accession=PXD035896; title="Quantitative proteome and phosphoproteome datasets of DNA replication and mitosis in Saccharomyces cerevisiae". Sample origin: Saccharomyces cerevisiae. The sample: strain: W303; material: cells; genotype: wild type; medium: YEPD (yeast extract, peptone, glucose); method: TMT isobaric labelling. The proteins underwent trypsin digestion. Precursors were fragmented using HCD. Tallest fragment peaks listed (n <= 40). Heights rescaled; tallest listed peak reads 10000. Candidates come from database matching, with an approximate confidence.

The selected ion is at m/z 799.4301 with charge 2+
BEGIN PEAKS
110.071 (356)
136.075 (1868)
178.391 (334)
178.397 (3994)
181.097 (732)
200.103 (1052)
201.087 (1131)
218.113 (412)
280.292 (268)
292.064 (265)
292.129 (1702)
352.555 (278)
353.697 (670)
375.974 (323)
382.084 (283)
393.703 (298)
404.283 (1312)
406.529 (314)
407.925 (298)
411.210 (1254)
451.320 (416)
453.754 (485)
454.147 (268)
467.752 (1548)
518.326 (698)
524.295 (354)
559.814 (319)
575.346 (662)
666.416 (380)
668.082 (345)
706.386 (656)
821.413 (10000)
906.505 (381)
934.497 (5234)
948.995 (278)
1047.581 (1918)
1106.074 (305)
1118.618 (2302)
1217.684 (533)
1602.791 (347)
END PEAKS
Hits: {"(+304.21)-VNGMDILAVYQA": "99%"}
Modified residues: a TMTpro tag on the N-terminus | Elemental formula: C65[13C]7H117N15[15N]2O21S | Calculated mass: 1596.8506 Da | Bond coverage: 10 of 11 | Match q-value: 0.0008 | Source protein: Pyruvate dehydrogenase E1 component subunit alpha, mitochondrial (PDA1, P16387) | Residues: 274-285 | Taxon: Saccharomyces cerevisiae | Neutral mass: 1596.846 Da | Order not fixed by the main ion series: Q11-A12
Fragment matches: y2 at 218.113 | b1 at 404.283 | b2 at 518.326 | b3 at 575.346 | b4 at 706.386 | b5 at 821.413 | b6 at 934.497 | b7 at 1047.581 | b8 at 1118.618 | b9 at 1217.684 | y2-H2O at 200.103 | y2-NH3 at 201.087 | a6 at 906.505 | internal YQ at 292.129 | Imm-Y at 136.075